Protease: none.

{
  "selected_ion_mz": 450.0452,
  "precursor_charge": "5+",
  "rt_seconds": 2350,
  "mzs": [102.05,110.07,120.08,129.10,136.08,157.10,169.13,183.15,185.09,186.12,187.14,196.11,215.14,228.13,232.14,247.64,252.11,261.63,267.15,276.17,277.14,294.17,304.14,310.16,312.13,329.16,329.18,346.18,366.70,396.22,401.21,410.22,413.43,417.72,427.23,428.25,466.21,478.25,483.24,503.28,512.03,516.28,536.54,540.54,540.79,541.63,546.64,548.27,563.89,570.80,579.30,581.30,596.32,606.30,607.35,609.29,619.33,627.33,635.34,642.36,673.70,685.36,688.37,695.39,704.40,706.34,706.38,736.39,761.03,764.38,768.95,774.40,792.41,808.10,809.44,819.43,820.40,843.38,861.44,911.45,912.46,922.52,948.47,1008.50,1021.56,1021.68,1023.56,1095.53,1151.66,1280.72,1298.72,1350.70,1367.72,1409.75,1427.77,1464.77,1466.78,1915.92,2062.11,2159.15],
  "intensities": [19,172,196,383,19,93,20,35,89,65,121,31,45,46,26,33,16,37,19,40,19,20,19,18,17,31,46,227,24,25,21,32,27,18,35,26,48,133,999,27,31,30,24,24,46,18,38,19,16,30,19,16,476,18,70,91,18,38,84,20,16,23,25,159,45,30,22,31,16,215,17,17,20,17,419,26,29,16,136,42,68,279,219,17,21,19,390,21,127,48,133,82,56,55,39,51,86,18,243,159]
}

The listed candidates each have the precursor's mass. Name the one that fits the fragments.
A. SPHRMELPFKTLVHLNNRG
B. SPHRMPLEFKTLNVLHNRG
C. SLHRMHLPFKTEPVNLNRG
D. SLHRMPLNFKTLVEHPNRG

B
The matched b and y ions number 18 for A, 24 for B, 4 for C and 5 for D.

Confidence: near certain, 99%
Interpreted peaks:
  232.14 y2
  346.18 y3
  483.24 y4
  596.32 y5
  695.39 y6
  809.44 y7
  922.52 y8
  1023.56 y9
  1151.66 y10
  1298.72 y11
  1427.77 y12
  546.64 y14^3+
  642.36 y16^3+
  2062.11 y17
  2159.15 y18
  185.09 b2
  478.25 b4
  609.29 b5
  706.34 b6
  819.43 b7
  410.22 b7^2+
  948.47 b8
  1095.53 b9
  548.27 b9^2+
  329.16 y3-NH3
  466.21 y4-NH3
  579.30 y5-NH3
  792.41 y7-NH3
  503.28 y9-H2O^2+
  1280.72 y11-H2O
  1409.75 y12-H2O
  304.14 b3-H2O
  401.21 b7-H2O^2+
  157.10 a2
  581.30 a5
  187.14 int TL-CO
  215.14 int TL
  228.13 int LN
  252.11 int HN
  276.17 int FK
  294.17 int HR
  329.18 int TLN
  428.25 int TLNV
  102.05 immonium E
  110.07 immonium H
  120.08 immonium F